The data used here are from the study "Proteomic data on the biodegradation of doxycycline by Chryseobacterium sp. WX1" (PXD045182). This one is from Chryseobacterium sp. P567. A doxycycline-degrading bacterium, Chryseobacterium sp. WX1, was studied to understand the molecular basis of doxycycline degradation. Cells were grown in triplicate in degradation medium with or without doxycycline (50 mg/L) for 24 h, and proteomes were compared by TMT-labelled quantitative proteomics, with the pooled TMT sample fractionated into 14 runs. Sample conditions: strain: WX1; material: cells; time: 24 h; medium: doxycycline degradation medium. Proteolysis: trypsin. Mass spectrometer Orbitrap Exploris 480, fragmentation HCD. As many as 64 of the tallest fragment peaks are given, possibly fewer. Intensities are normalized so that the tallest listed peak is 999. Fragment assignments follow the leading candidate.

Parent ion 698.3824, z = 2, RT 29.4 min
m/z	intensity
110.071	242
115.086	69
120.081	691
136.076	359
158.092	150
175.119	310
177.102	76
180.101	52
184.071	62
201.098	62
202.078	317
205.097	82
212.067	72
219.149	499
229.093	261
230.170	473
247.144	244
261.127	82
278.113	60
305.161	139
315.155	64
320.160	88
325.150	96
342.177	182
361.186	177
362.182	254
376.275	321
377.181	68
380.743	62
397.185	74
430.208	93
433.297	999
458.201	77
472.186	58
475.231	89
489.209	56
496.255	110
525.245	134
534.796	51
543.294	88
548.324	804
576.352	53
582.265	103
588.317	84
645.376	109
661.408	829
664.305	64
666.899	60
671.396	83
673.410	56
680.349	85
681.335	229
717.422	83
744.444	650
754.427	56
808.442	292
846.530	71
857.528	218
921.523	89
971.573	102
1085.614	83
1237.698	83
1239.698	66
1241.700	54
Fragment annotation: 120.081 immonium F, 201.098 internal NN-CO, 219.149 a2, 229.093 internal NN, 230.170 whole tag, 247.144 b2, 261.127 internal LM[Oxidation], 342.177 internal NNL, 361.186 b3, 376.275 y1, 433.297 y2, 458.201 b4-NH3, 475.231 b4, 489.209 internal NNLM[Oxidation], 548.324 y3, 588.317 b5, 661.408 y4, 744.444 y5-CH4SO, 808.442 y5, 857.528 y6-CH4SO, 921.523 y6, 971.573 y7-CH4SO, 1085.614 y8-CH4SO
Peptide call: FVNNLM[Oxidation]LDGK[TMT6plex] [0.90]
Modified residues: oxidation on M6 and a TMT 6/10/11-plex tag on K10 | Formula: C59[13C]4H103N14[15N]O18S | Theoretical neutral mass: 1394.7431 Da | Matched intensity: 62% | Measured neutral mass: 1394.750 Da | Residues the ladder does not order: F1-V2